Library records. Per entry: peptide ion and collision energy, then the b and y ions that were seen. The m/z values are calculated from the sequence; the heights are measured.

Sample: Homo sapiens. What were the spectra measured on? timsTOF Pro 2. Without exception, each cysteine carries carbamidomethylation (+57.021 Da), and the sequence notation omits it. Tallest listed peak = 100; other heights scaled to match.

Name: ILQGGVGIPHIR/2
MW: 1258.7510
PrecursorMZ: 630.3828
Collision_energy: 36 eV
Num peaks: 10
355.23 22 b3
412.26 43 b4
522.31 100 y4
625.37 24 b7
635.40 20 y5
692.42 38 y6
791.49 20 y7
848.51 34 y8
905.53 38 y9
1033.59 38 y10

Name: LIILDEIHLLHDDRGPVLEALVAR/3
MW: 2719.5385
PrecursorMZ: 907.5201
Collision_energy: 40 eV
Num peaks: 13
340.26 82 b3
453.34 100 b4
590.86 79 y11^2
648.38 71 y12^2
774.42 91 y14^2
810.50 68 b7
830.96 87 y15^2
947.56 50 b8
956.03 68 y17^2
967.59 35 y9
1077.09 64 y19^2
1247.69 56 y22^2
1410.77 56 y13

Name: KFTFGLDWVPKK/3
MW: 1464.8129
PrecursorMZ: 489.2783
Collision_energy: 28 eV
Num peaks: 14
275.21 39 y2
329.21 39 y5^2
372.26 100 y3
386.72 34 y6^2
471.33 37 y4
524.29 22 b4
581.31 5 b5
657.41 29 y5
694.39 38 b6
772.44 39 y6
809.42 33 b7
995.50 22 b8
1089.61 23 y9
1094.57 20 b9

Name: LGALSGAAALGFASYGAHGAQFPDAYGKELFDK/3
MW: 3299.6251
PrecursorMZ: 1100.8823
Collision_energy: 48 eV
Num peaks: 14
499.29 33 b6
522.29 49 y4
641.36 83 b8
712.40 15 b9
825.48 55 b10
882.50 79 b11
1070.55 75 y9
1100.61 100 b13
1101.02 60 y20^2
1238.58 88 y23^2
1295.12 66 y24^2
1366.16 79 y26^2
1430.19 53 y28^2
1473.71 66 y29^2

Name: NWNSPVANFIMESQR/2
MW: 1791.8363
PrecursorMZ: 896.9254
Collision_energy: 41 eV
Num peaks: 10
519.25 69 y4
698.33 55 b6
763.38 54 y6
769.36 45 b7
910.45 36 y7
1024.49 38 y8
1095.53 42 y9
1143.56 62 b10
1291.65 100 y11
1378.68 53 y12

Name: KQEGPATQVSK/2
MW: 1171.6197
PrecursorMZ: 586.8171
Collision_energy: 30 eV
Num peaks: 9
234.14 75 y2
443.22 100 b4
712.36 63 b7
730.41 71 y7
840.42 37 b8
916.47 71 y9
939.49 98 b9
1026.52 39 b10
1044.53 56 y10

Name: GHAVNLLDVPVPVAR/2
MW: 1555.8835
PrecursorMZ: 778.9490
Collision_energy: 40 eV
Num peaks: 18
266.12 66 b3
365.19 100 b4
442.28 59 y4
479.24 57 b5
592.32 49 b6
638.40 52 y6
705.40 41 b7
737.47 51 y7
820.43 60 b8
852.49 71 y8
919.50 55 b9
965.58 29 y9
1016.55 27 b10
1078.66 41 y10
1115.62 20 b11
1192.70 69 y11
1291.77 48 y12
1362.81 88 y13

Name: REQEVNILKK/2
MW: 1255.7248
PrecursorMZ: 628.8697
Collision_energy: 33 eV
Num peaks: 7
275.21 50 y2
388.29 100 y3
543.25 27 b4
642.32 43 b5
756.36 57 b6
869.45 47 b7
982.53 35 b8

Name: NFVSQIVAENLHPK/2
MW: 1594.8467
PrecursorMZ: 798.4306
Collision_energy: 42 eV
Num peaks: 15
244.17 87 y2
262.12 81 b2
361.19 75 b3
448.22 59 b4
494.31 44 y4
576.28 85 b5
689.36 100 b6
788.43 27 b7
808.43 59 y7
859.47 46 b8
907.50 92 y8
1020.58 63 y9
1148.64 48 y10
1235.67 64 y11
1352.70 52 b12

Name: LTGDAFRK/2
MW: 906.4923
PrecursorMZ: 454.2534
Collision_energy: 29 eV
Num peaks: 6
450.28 58 y3
521.32 69 y4
636.35 28 y5
693.37 100 y6
761.39 38 b7
794.42 95 y7

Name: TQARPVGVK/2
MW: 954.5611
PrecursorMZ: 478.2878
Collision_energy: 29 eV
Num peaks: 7
457.25 52 b4
499.32 62 y5
653.37 44 b6
710.39 41 b7
726.46 32 y7
809.46 100 b8
854.52 20 y8

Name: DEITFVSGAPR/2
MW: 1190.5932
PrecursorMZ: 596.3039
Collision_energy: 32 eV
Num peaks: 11
245.08 83 b2
343.21 100 y3
358.16 49 b3
400.23 28 y4
459.21 73 b4
487.26 90 y5
586.33 41 y6
606.28 97 b5
733.40 30 y7
834.45 49 y8
947.53 40 y9